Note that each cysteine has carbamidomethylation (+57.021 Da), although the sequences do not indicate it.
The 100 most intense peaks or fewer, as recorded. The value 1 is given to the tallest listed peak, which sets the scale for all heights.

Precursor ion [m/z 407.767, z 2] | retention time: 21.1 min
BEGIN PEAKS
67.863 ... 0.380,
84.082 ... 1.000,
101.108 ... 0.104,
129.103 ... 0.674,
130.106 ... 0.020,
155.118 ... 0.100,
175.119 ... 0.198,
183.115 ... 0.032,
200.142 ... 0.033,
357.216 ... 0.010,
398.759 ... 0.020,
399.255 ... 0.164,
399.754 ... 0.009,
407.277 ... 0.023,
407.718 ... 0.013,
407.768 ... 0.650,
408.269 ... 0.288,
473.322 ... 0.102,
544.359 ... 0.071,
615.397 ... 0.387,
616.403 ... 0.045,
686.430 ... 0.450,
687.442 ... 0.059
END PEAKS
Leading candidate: KAAAAVKR
Assignment confidence: 0.99
Modified residues: none
Explained intensity: 74%
Bond coverage: 5 of 7
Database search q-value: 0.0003
Neutral mass: 813.519 Da
Order not fixed by the main ion series: A5-K7
Peak labels: 84.082 immonium K-NH3, 407.768 prec++, 686.430 y(7), 615.397 y(6), 408.269 prec++ iso1, 175.119 y(1), 399.255 prec-NH3++, 101.108 a(1), 473.322 y(4), 544.359 y(5), 616.403 y(6) iso1, 200.142 b(2), 183.115 b(2)-NH3, 398.759 prec-H2O++, 399.754 prec-NH3++ iso1

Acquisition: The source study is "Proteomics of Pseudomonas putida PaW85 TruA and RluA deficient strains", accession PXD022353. Sample: Pseudomonas putida KT2440. Experimental condition: strain: PaW85 (KT2440 isogenic); material: whole cells; genotype: truA deletion; medium: M9 glucose + casamino acids; time: mid-log phase. The proteins were cleaved with trypsin. The peptides were measured on LTQ Orbitrap XL.